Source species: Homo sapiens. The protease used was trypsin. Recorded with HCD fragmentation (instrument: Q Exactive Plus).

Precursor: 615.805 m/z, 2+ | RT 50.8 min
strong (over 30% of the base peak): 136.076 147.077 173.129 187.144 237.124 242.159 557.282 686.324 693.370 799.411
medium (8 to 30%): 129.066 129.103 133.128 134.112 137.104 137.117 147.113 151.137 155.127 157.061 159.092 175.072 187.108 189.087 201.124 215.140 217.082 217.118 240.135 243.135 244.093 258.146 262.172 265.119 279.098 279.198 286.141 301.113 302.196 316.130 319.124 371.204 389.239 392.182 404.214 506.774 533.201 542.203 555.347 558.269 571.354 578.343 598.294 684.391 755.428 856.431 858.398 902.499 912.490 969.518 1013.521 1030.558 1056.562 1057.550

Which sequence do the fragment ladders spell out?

Precursor neutral mass is 1229.595 Da (m/z 615.805, charge state 2+).

y series from the C-terminal end, starting value H2O + H+ (19.018):
y1 155.127: +136.109 = K(+8.01)
y2 242.159: +87.032 = S
y3 371.204: +129.045 = E
y4 557.282: +186.078 = W
y5 686.324: +129.042 = E
y6 799.411: +113.087 = L/I
y7 912.490: +113.079 = L/I
y8 969.518: +57.028 = G
y9 1056.562: +87.044 = S
Delta mass, final y ion to intact peptide (MH+): 174.04 = a gap (could be A + C, in either order)

b series, read from the N-terminus, starting from a proton (1.007):
b2 175.072: +174.065 = a gap (could be A + C, or S + S, in either order)
b4 319.124: +144.052 = a gap (could be G + S, in either order)

These steps get as far as <174.065>SGLLEWESK(+8.01), leaving the gaps open. Any L could be I.

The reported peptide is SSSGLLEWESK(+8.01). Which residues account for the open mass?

The gap of 174.065 is SS, calculated 174.064.
Total: 1229.602 Da calculated, 1229.595 Da from the precursor.

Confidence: 0.90
Marked peaks: 799.411 -> y6, 147.077 -> a2, 686.324 -> y5, 242.159 -> y2, 557.282 -> y4, 175.072 -> b2, 969.518 -> y8, 1056.562 -> y9, 258.146 -> internal SGL, 157.061 -> b2-H2O, 301.113 -> b4-H2O, 137.117 -> y1-H2O, 244.093 -> b3-H2O, 155.127 -> y1, 371.204 -> y3, 912.490 -> y7, 240.135 -> internal SGL-H2O, 159.092 -> imm W, 319.124 -> b4